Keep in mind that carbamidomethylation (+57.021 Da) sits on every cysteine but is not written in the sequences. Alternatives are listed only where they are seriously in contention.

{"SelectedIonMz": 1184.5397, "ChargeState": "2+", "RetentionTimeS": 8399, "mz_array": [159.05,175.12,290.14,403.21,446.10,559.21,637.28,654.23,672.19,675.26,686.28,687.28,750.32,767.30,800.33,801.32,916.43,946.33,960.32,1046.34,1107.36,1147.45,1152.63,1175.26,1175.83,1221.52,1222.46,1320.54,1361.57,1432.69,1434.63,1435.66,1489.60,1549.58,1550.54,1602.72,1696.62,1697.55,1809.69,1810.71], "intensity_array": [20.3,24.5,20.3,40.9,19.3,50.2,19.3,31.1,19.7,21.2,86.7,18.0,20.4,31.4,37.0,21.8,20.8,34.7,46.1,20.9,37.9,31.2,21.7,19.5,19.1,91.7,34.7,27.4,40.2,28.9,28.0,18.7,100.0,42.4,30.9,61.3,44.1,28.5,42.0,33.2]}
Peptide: SGDWLLM[Oxidation]DNVNFCNPSVLDR (0.99)
Chemical formula: C101H154N28O34S2
Monoisotopic mass: 2367.0624 Da
Mass error: +1.0 ppm
Bonds covered: 14 of 19
Source protein: Midasin (Mdn1, A2ANY6)
Residues: 2230-2249
Protein's organism: Mus musculus
Neutral mass: 2367.065 Da
Order taken from the database: S1-W4, P15-V17
Interpreted peaks:
mz,ion
159.05,Imm-W
175.12,y1
290.14,y2
403.21,y3
446.10,b4
559.21,b5
654.23,b6-H2O
672.19,b6
686.28,y6
687.28,y6+i
800.33,y7
916.43,b8-H2O
960.32,y8
1107.36,y9
1147.45,b10
1175.26,p-H2O^2
1221.52,y10
1222.46,y10+i
1320.54,y11
1434.63,y12
1435.66,y12+i
1549.58,y13
1550.54,y13+i
1696.62,y14
1697.55,y14+i
1809.69,y15
1810.71,y15+i

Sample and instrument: Species of origin: Mus musculus. Proteins were digested with trypsin. Instrument: Orbitrap Fusion Lumos (fragmentation by HCD). MS2 resolution: low (0.5 m/z tolerance).